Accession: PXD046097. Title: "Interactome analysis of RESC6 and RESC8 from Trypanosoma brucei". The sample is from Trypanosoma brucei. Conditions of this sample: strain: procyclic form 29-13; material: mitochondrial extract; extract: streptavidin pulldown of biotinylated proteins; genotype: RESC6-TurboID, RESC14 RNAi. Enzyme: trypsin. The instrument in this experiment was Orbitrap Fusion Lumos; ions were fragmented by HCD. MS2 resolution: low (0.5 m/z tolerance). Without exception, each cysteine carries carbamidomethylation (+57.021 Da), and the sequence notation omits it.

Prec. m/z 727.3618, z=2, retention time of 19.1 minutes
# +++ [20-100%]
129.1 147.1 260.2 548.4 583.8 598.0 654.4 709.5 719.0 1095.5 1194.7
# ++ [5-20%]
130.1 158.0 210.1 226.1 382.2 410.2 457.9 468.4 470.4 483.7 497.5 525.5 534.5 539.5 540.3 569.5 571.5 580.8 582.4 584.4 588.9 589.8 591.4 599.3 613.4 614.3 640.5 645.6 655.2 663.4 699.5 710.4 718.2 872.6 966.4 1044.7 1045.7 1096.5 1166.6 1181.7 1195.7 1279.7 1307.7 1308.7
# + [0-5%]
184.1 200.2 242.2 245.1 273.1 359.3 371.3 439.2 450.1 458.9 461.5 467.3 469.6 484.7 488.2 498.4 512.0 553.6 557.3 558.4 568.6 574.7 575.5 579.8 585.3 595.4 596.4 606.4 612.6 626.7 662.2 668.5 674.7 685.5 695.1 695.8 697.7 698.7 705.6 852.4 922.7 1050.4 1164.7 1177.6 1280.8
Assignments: y1 +K at 147.1, y2 +I at 260.2, y3 +V at 359.3, y7 at 872.6, y9 +GD at 1044.7, y10 +H at 1181.7, y10++ at 591.4, b4 at 273.1, b5 +H at 410.2, b6 +G at 467.3, b7 +D at 582.4, b9 +RN at 852.4, b10 +N at 966.4, b10++ at 483.7, b11 +E at 1095.5, b11++ at 548.4, b12 +V at 1194.7, b12++ at 598.0, b13 +I at 1307.7, b13++ at 654.4, y1-H2O at 129.1, y2-H2O at 242.2, y4-H2O at 470.4, y5-H2O at 584.4, y10-NH3 at 1164.7, b3-H2O at 184.1, b12-NH3 at 1177.6, a4 at 245.1, a5 at 382.2, a6 at 439.2, a12 at 1166.6, precursor-H2O++ at 718.2, y9 isotope at 1045.7, b11 isotope at 1096.5, b12 isotope at 1195.7, b13 isotope at 1308.7
Best match: GSGAHGDRNNEVIK
Confidence: near certain
PTMs: none
Chemical formula: C58H96N22O22
Monoisotopic mass: 1452.7070 Da
Precursor mass error: +1.4 ppm
Cleavages seen: 9 of 13
Source protein: Uncharacterized protein (Tb11.02.5780, Q384M7)
Protein positions: 363-376
Taxon: Trypanosoma brucei
Neutral mass: 1452.709 Da
Residues whose order the peaks leave open: G1-A4, R8-N9